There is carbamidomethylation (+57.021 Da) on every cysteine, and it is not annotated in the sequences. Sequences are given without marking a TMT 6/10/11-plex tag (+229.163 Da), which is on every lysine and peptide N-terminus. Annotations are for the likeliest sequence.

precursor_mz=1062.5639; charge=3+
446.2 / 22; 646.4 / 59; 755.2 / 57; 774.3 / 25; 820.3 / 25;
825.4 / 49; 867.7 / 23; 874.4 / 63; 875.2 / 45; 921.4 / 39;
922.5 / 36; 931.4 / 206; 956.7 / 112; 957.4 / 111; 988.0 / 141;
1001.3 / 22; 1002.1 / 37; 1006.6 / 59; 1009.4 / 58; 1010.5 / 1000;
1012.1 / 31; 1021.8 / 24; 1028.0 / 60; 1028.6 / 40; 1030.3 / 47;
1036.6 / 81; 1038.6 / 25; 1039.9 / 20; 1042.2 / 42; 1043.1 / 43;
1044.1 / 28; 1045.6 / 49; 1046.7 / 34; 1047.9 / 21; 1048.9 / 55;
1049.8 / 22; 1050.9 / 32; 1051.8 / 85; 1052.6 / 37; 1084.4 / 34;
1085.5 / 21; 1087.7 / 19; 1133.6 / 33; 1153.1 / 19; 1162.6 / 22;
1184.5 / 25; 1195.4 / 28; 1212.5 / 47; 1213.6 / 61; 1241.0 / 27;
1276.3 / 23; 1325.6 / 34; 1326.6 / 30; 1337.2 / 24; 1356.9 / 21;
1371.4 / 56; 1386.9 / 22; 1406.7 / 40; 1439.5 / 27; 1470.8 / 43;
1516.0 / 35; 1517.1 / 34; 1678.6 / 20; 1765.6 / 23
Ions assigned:
ion	m/z
y6	921.4
y8 +QY	1212.5
y9 +I	1325.6
b2 +TD	446.2
b7²⁺	646.4
b12²⁺	931.4
b14²⁺ +IQ	1051.8
b18²⁺	1276.3
y9 isotope	1326.6
First choice: TDFKPEDENNVLIQYTNACVK
Est. probability: 99%
Other candidates: none close
Chemical formula: C132[13C]12H228N31[15N]3O44S | Calculated mass: 3184.6683 Da | Mass error: +0.5 ppm | Explained intensity: 15% | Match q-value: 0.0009 | From protein: Exocyst complex component 5 (Exoc5, Q3TPX4) | Observed mass: 3184.670 Da | Order not fixed by the main ion series: T1-D2, F3-D7, E8-L12, T16-A18, C19-K21

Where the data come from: The biological source of the sample is Mus musculus. The digesting enzyme was trypsin. Peptides were fragmented with CID. Fragment tolerance: 0.5 m/z.